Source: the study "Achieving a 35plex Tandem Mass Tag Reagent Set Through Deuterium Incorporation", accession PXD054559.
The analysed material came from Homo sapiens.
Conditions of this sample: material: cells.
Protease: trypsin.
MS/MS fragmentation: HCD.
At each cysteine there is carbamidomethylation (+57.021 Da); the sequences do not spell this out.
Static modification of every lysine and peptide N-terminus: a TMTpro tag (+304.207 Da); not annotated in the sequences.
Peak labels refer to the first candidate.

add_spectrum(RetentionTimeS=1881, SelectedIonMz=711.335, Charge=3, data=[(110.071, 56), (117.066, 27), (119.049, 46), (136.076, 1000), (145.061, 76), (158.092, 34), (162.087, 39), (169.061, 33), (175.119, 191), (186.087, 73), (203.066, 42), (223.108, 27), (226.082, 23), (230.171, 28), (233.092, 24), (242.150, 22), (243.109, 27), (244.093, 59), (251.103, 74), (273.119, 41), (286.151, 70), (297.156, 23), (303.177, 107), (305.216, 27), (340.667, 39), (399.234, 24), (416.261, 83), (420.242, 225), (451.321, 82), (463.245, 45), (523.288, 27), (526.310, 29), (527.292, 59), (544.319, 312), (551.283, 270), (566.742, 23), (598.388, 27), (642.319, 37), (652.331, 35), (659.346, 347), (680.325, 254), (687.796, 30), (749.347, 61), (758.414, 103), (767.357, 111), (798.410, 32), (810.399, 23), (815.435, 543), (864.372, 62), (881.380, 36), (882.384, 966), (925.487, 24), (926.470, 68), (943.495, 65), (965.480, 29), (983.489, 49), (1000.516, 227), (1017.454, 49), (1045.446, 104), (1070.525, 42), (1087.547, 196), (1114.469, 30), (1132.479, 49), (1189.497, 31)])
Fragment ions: {"175.119": "y(1)", "303.177": "y(2)", "416.261": "y(3)", "544.319": "y(4)", "659.346": "y(5)", "758.414": "y(6)", "815.435": "y(7)", "943.495": "y(8)", "1000.516": "y(9)", "1087.547": "y(10)", "420.242": "b(1)", "551.283": "b(2)", "680.325": "b(3)", "767.357": "b(4)", "882.384": "b(5)", "1045.446": "b(6)", "1132.479": "b(7)", "1189.497": "b(8)", "158.092": "y(1)-NH3", "286.151": "y(2)-NH3", "399.234": "y(3)-NH3", "526.310": "y(4)-H2O", "527.292": "y(4)-NH3", "642.319": "y(5)-NH3", "798.410": "y(7)-NH3", "925.487": "y(8)-H2O", "926.470": "y(8)-NH3", "463.245": "y(8)-H2O^2+", "983.489": "y(9)-NH3", "1070.525": "y(10)-NH3", "749.347": "b(4)-H2O", "864.372": "b(5)-H2O", "1114.469": "b(7)-H2O", "523.288": "a(2)", "652.331": "a(3)", "1017.454": "a(6)", "117.066": "int. SG-CO", "145.061": "int. SG", "186.087": "int. GQ", "203.066": "int. SD", "223.108": "int. YS-CO", "233.092": "int. YS-H2O", "242.150": "int. QL", "243.109": "int. GQG", "244.093": "int. DQ", "251.103": "int. YS", "273.119": "int. SGQ", "136.076": "Imm-Y", "305.216": "cleaved tag"}
Match: DMESDYSGQGVDQLQR
Match probability: 0.99
Other contenders: n/a
Mods: only the fixed ones
Elemental formula: C81[13C]7H139N23[15N]2O34S
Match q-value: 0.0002
Protein: Thymidylate synthase (TYMS, P04818)
Taxon: Homo sapiens
Observed mass: 2130.983 Da